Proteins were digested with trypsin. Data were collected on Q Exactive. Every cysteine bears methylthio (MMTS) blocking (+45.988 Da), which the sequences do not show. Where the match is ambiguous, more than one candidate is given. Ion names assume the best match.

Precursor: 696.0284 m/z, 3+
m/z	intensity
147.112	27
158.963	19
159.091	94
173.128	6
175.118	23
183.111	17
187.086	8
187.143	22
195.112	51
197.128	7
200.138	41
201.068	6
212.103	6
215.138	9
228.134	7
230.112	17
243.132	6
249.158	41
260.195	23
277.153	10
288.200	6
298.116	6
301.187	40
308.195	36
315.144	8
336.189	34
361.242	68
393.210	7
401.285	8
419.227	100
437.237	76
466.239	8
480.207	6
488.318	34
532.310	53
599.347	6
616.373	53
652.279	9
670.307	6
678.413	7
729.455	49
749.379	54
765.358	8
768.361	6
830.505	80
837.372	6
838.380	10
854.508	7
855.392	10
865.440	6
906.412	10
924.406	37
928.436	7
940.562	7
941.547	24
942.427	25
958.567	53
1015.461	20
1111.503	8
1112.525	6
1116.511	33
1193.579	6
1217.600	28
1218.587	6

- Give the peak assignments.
  175.118  y1+ +R
288.200  y2+ +L
401.285  y3+ +I
488.318  y4+ +S
616.373  y5+ +Q
729.455  y6+ +L
830.505  y7+ +T
958.567  y8+ +Q
230.112  b2+ +TQ
466.239  b4+ +VH
768.361  b7+ +STN
855.392  b8+ +S
942.427  b9+ +S
599.347  y5-NH3+
940.562  y8-H2O+
941.547  y8-NH3+
212.103  b2-H2O+
837.372  b8-H2O+
924.406  b9-H2O+
670.307  b12-H2O++
301.187  a3+
187.143  internal TL-CO
197.128  internal TL-H2O
200.138  internal QV-CO
215.138  internal TL
228.134  internal QV
315.144  internal WQ
159.091  imm. W

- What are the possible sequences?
  1. TQVHSTNSSWQTLQSILR (secure)

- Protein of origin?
  Putative mitochondrial carrier protein PET8 (PET8, P38921), residues 122 to 139.

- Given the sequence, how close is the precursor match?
  Error in ppm: +1.5 (calculated m/z 696.0274).

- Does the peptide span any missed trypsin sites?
  Count: 0.